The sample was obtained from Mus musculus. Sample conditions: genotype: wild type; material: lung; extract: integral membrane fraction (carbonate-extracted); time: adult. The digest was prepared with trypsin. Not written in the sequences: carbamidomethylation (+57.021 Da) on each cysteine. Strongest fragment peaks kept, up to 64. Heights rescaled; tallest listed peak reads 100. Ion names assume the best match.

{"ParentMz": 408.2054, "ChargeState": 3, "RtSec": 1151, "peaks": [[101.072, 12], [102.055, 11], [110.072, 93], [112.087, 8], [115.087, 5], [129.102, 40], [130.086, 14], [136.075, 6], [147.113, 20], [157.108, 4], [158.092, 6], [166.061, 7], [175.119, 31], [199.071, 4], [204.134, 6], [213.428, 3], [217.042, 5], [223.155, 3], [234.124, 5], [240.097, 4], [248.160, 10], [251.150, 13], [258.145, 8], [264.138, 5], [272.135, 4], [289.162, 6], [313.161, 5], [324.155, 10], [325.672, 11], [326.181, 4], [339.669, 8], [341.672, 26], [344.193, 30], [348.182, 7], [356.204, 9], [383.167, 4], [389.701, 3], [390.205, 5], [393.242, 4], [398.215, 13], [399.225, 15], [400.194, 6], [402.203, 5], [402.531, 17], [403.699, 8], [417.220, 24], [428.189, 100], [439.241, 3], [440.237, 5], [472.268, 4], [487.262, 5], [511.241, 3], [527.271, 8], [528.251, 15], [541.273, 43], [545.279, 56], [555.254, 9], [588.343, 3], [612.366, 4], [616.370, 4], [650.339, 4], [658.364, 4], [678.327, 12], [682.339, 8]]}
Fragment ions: y1 +R at 175.119 | y2 +N at 289.162 | y3 +Q at 417.220 | y4 +Q at 545.279 | y5 +H at 682.339 | y5^2 at 341.672 | y6^2 +L at 398.215 | b2 +(fo)-RQ at 313.161 | b3 +D at 428.189 | b4 +L at 541.273 | b5 +H at 678.327 | b5^2 at 339.669 | b6^2 +Q at 403.699 | y1-17 at 158.092 | y2-17 at 272.135 | y4-18 at 527.271 | y4-17 at 528.251 | y6-17^2 at 389.701 | y8-17^2 at 511.241 | a1 at 157.108 | a3 at 400.194 | a5 at 650.339 | p-18^3 at 402.203 | p-17^3 at 402.531 | internal LH-28 at 223.155 | internal LH at 251.150 | imm. Q at 101.072 | imm. H at 110.072 | imm. R-17 at 112.087
Suggested sequence: (fo)-RQDLHQQNR
How sure: 85%
Runners-up: nothing close
PTMs: formylation on the N-terminus | Elemental formula: C48H79N21O17 | Calculated mass: 1221.5963 Da | Mass error: -1.6 ppm | Backbone bonds with an ion: 7 of 8 | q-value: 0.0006 | Observed mass: 1221.594 Da